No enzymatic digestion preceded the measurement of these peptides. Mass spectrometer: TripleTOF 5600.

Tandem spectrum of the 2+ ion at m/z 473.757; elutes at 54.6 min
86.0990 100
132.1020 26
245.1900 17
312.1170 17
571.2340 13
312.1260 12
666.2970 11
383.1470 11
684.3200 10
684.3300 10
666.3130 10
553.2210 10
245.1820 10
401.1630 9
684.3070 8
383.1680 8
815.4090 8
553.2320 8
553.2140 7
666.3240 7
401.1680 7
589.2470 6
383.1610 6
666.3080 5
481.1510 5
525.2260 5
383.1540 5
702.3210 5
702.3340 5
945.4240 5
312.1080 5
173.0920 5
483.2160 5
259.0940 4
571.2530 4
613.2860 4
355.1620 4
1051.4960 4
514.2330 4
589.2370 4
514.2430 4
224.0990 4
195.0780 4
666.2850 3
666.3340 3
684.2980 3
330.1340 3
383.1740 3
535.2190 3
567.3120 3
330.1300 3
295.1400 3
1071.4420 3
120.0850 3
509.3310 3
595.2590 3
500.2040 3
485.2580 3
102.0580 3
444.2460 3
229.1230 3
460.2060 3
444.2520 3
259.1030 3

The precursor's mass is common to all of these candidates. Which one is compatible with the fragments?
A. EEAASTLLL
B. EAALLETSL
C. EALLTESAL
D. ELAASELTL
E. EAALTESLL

A fits best. The counts of b and y ions that match are 8 for A, 2 for B, 2 for C, 2 for D and 4 for E.

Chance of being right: 99%
Fragment assignments: L/I immonium = 86.10; y1 = 132.10; y2 = 245.18; b2 = 259.09; b3-H2O = 312.12; b3 = 330.13; b4-H2O = 383.15; b4 = 401.17; b6-H2O = 571.23; b6 = 589.25; b7-H2O = 684.32; b7 = 702.33; b8 = 815.41